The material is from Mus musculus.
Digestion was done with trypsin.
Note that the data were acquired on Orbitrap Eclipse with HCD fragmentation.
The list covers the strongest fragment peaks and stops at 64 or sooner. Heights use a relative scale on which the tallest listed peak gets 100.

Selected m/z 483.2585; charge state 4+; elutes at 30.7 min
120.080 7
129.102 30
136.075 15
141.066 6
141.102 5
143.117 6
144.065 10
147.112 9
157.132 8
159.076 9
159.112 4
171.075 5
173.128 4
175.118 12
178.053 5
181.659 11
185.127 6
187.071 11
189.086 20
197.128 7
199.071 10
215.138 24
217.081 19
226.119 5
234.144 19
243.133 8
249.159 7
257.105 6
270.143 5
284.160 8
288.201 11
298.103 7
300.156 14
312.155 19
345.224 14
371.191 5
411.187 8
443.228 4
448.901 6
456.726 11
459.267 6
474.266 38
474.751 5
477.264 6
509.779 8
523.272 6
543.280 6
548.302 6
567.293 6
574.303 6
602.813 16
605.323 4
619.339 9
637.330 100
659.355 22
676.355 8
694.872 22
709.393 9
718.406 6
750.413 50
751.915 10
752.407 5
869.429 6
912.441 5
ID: LEGELALADKD[Carbamidomethyl]VAAKDSK
ID confidence: 0.45
Alternative assignments: LEGELALADK[Carbamidomethyl]DVAAKDSK (0.20); LEGELALAD[Carbamidomethyl]KDVAAKDSK (0.05)
The peaks do not settle the modification site.
Neutral mass: 1929.005 Da
Fragment annotation under the best match: 129.102 = y_1-H2O, 147.112 = y_1, 215.138 = a_2, 234.144 = y_2, 243.133 = b_2, 300.156 = b_3, 371.191 = internal GELA, 411.187 = b_4-H2O, 477.264 = y_4, 509.779 = y_9++, 548.302 = y_5, 567.293 = y_10++, 602.813 = y_11++, 619.339 = y_6, 659.355 = y_12++, 694.872 = y_13++, 718.406 = y_7